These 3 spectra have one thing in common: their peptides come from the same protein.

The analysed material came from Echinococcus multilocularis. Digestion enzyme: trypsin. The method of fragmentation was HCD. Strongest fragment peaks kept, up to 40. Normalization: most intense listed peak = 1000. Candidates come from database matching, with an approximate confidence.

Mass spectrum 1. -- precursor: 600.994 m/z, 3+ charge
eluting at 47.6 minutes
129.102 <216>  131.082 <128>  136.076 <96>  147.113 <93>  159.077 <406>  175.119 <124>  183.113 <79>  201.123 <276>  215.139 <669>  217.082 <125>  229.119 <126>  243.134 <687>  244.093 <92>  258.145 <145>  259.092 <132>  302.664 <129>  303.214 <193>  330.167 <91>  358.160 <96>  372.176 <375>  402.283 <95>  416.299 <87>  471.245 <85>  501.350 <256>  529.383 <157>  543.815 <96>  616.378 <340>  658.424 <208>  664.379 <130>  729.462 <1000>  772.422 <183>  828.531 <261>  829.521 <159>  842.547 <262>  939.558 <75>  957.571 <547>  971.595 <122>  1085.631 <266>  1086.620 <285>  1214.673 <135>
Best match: TGVTDLENELAELIRK (99%)
Peak annotations:
  129.102 y1-H2O
  131.082 a2
  147.113 y1
  159.077 b2
  258.145 b3
  303.214 y2
  330.167 internal-TDL
  358.160 internal-DLE
  416.299 y3
  529.383 y4
  658.424 y5
  664.379 y11++
  729.462 y6
  772.422 y13++
  842.547 y7
  971.595 y8
  1085.631 y9
  1214.673 y10

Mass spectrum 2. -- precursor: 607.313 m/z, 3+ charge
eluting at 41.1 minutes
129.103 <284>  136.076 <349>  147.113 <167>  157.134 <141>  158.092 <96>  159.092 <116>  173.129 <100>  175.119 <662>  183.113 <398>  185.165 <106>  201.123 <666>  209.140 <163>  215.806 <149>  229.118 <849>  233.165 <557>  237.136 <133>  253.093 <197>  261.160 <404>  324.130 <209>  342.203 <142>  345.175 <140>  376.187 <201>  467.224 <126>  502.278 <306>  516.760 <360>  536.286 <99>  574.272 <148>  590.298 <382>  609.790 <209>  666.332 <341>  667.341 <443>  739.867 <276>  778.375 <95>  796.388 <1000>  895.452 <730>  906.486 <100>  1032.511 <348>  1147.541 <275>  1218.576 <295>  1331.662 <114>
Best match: LDLFLADHVESLYER (99%)
Peak annotations:
  136.076 imm. Y
  158.092 y1-NH3
  175.119 y1
  201.123 a2
  209.140 internal-HV-CO
  229.118 b2
  233.165 internal-LF-CO
  237.136 internal-HV
  253.093 internal-DH
  261.160 internal-LF
  324.130 internal-ADH
  342.203 b3
  376.187 internal-DLF
  467.224 y3
  516.760 y8++
  574.272 y9++
  609.790 y10++
  666.332 y11++
  667.341 y5
  739.867 y12++
  778.375 y6-H2O
  796.388 y6
  895.452 y7
  1032.511 y8
  1147.541 y9
  1218.576 y10
  1331.662 y11

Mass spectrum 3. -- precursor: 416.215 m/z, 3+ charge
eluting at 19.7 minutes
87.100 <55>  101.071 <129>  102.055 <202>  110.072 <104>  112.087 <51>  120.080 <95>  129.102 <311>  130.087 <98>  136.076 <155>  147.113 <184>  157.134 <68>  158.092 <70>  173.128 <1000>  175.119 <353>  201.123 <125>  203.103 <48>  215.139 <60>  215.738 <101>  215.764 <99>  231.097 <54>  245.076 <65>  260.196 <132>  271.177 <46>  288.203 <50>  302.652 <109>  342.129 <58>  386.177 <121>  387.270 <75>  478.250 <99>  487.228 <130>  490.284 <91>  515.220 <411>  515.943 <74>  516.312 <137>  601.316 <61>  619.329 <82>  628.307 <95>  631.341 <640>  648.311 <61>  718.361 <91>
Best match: NRDELETELK (99%)
Peak annotations:
  102.055 imm. E
  112.087 imm. R-NH3
  129.102 y1-H2O
  130.087 y1-NH3
  147.113 y1
  260.196 y2
  386.177 b3
  487.228 a4
  490.284 y4
  515.220 b4
  601.316 y5-H2O
  619.329 y5
  628.307 b5

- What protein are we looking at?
  COP9 signalosome complex subunit 1 (EmuJ_000933300, A0A068YA22).

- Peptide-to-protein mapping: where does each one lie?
  NRDELETELK (144-153), LDLFLADHVESLYER (370-384), TGVTDLENELAELIRK (411-426).

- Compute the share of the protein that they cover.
  Coverage: 41 of 485 residues, 8%.